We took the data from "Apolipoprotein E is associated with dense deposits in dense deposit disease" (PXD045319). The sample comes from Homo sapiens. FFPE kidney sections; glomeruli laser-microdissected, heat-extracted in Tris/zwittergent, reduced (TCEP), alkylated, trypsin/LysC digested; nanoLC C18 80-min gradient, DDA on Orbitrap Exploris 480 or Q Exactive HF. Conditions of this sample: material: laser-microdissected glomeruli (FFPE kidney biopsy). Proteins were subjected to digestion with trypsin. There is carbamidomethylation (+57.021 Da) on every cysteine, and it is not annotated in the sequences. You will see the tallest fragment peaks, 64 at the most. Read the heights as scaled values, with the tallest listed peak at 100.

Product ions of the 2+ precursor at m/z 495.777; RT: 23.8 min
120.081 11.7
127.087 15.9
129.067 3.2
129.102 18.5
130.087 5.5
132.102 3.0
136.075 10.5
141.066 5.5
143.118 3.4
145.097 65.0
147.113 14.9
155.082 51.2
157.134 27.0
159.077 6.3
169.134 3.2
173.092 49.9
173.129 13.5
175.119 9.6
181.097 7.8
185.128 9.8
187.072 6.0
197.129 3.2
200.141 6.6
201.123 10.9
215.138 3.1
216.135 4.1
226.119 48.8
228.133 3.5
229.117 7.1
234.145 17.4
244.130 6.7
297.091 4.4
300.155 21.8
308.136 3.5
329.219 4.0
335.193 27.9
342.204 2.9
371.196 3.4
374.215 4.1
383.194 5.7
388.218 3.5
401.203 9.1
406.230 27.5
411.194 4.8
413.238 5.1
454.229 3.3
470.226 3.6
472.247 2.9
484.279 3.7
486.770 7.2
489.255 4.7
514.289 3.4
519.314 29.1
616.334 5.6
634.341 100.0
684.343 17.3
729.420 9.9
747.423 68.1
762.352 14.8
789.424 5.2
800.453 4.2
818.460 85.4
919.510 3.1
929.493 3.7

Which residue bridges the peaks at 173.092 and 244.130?
Difference 71.038, in line with alanine (A) (residue mass 71.037).

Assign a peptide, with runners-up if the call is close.
- ATAIDIATSK	99%

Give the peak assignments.
634.341: y6+; 818.460: y8+; 747.423: y7+; 145.097: a2+; 155.082: b2-H2O+; 173.092: b2+; 226.119: b3-H2O+; 519.314: y5+; 335.193: y3+; 406.230: y4+; 157.134: internal-AI-CO; 300.155: internal-AID; 129.102: y1-H2O+; 234.145: y2+; 147.113: y1+; 201.123: internal-ID-CO; 729.420: y7-H2O+; 185.128: internal-AI; 401.203: internal-TAID; 486.770: precursor-H2O++; 229.117: internal-ID; 244.130: b3+; 616.334: y6-H2O+; 130.087: y1-NH3+; 413.238: internal-AIDI; 800.453: y8-H2O+; 374.215: y7++; 216.135: a3+; 388.218: y4-H2O+; 454.229: b5-H2O+; 919.510: y9+; 342.204: internal-IDI

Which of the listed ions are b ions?
b2 and b3.

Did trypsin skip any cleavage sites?
No site was missed.

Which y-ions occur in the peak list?
y1, y2, y3, y4, y5, y6, y7, y8 and y9.